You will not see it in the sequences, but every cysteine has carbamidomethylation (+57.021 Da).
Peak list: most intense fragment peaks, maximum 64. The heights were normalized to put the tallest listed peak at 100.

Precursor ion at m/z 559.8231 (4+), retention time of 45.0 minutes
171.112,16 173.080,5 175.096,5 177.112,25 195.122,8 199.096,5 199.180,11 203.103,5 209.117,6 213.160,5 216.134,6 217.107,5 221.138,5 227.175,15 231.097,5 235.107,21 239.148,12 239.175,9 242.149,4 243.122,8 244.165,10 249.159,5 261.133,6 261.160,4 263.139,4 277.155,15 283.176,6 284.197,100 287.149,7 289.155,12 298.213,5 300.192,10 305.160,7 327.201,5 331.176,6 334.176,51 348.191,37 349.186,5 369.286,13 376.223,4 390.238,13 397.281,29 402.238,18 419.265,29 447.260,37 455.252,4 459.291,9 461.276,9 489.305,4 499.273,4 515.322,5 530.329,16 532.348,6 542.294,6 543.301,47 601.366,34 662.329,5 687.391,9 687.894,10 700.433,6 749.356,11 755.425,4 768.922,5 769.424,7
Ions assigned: [(244.17, "y2 +PK"), (459.29, "y4 +SK"), (530.33, "y5 +A"), (601.37, "y6 +A"), (700.43, "y7 +V"), (231.10, "b2 +TE"), (687.39, "b12(2+)"), (768.92, "b13(2+) +Y"), (203.10, "a2"), (687.89, "b12(2+) isotope"), (769.42, "b13(2+) isotope")]
Peptide call: TENTKKVIQFLAYVAASKPK
Estimated confidence: fairly high, 90%
Modifications: none; Backbone bonds with an ion: 7 of 19; Observed mass: 2235.263 Da

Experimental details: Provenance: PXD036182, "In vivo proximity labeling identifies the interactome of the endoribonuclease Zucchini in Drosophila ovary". The sample was sourced from Drosophila melanogaster. The sample: material: ovary; extract: streptavidin-enriched biotinylated peptides. The digest was prepared with trypsin. The mass spectrometer used was Orbitrap Eclipse, with HCD as the fragmentation method.